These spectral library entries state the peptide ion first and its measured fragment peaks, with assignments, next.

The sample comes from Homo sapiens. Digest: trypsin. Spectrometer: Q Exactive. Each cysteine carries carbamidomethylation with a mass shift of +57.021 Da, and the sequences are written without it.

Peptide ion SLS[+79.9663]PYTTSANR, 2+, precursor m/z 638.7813
120.0806: 63
129.1022: 379
136.0696: 251
140.0104: 68
147.1128: 116
152.0567: 306
157.1334: 351
167.0815: 129
173.1286: 312 "a_2"
175.1193: 137 "y_1"
201.1242: 144 "b_2"
233.1291: 63
252.1327: 59
267.7185: 56
270.1449: 140 "b_3-98"
289.1628: 93 "y_2"
294.1809: 373
330.1448: 724
344.1493: 224
345.1442: 54
446.2134: 66
447.2313: 89 "y_4"
480.7337: 82
489.7357: 442 "y_9-98^2+"
548.2789: 154 "y_5"
567.2911: 104
649.3275: 999 "y_6"
686.3911: 130
687.3834: 22
812.3904: 171 "y_7"
822.3670: 81
909.4381: 561 "y_8"
917.4870: 111
970.4218: 77
1091.5511: 410 "y_10-98"
ID confidence: 0.99

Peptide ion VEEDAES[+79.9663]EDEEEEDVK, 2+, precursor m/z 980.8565
136.0615: 408
147.1129: 243 "y_1"
152.0562: 995
153.0368: 122
158.6438: 170
201.1236: 999 "a_2"
229.1176: 928 "b_2"
246.1814: 469 "y_2"
276.6416: 201
316.1128: 241 "internal-EDA"
356.1073: 283
361.2093: 278 "y_3"
364.6331: 198
429.0187: 193
490.2471: 239 "y_4"
619.2910: 249 "y_5"
748.3320: 234 "y_6"
783.0430: 248
877.3726: 319 "y_7"
992.4042: 352 "y_8"
1190.4648: 686 "y_10-98"
1319.5170: 658 "y_11-98"
1390.5475: 567 "y_12-98"
ID confidence: 0.99

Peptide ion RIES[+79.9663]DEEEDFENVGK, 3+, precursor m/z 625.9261
120.0811: 486 "Imm-F"
129.1020: 279 "y_1-18"
130.0825: 31
136.0680: 91
143.3951: 37
152.0567: 158
175.1184: 43
186.1234: 63 "y_2-18"
196.0963: 45
204.1346: 522 "y_2"
213.0863: 43
227.0669: 73
229.1220: 54
235.1070: 83
241.0819: 110
242.1964: 52 "a_2"
244.0937: 49 "internal-EN"
270.1930: 229 "b_2"
292.1465: 51 "b_5-98^2+"
303.2028: 208 "y_3"
355.8202: 64
356.6636: 42 "b_6-98^2+"
379.7256: 44
391.1589: 86 "internal-FEN"
398.1867: 53
399.2361: 92 "b_3"
417.2462: 230 "y_4"
421.1847: 81 "b_7-98^2+"
468.2545: 90 "b_4-98"
472.1530: 55
506.1840: 80
528.2805: 109 "y_5-18"
541.3099: 51
546.2872: 363 "y_5"
583.2839: 999 "b_5-98"
681.2610: 90 "b_5"
693.3525: 385 "y_6"
712.3254: 672 "b_6-98"
782.3088: 75 "a_6"
795.3922: 65
808.3774: 436 "y_7"
810.2987: 369 "b_6"
813.3732: 85
841.3673: 456 "b_7-98"
937.4207: 90 "y_8"
939.3516: 209 "b_7"
1049.4576: 57 "y_9-17"
1085.4354: 260 "b_9-98"
1183.4299: 62 "b_9"
1889.2528: 68
ID confidence: 0.99

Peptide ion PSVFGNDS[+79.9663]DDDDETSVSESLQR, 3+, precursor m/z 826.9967
120.0804: 29 "Imm-F"
129.1014: 77
130.0846: 31
136.0700: 98
147.1132: 67
150.2773: 28
152.0567: 210
155.0811: 43
156.6715: 32
158.7146: 30
159.1127: 39 "internal-SV-28"
175.1193: 130 "y_1"
180.9892: 35
183.1129: 45
185.0927: 47 "b_2"
187.1081: 79 "internal-SV"
199.1084: 45
215.1037: 55
226.1182: 39
228.4194: 29
229.0431: 35
229.1547: 200
245.0770: 42 "internal-DE"
260.1964: 32
263.9142: 37
266.1501: 69 "b_3-18"
284.1598: 72 "b_3"
288.7042: 42
303.1765: 58 "y_2"
304.1158: 42 "internal-SES"
330.1291: 42
342.1297: 73
355.7685: 66
381.0324: 41
383.2294: 200
431.2296: 51 "b_4"
503.2923: 238 "y_4"
530.1378: 46
616.2933: 177
617.3078: 22
623.7329: 42
632.3387: 227 "y_5"
635.3267: 79
689.3777: 41
719.3685: 999 "y_6"
814.3956: 285
818.4394: 230 "y_7"
900.5288: 68
905.4735: 312 "y_8"
960.5169: 67
1006.5187: 165 "y_9"
1113.6008: 58
1227.5295: 43
1229.4121: 63 "b_11"
1269.5303: 51
1309.9771: 42
1344.4187: 47 "b_12"
1403.6730: 42
ID confidence: 0.99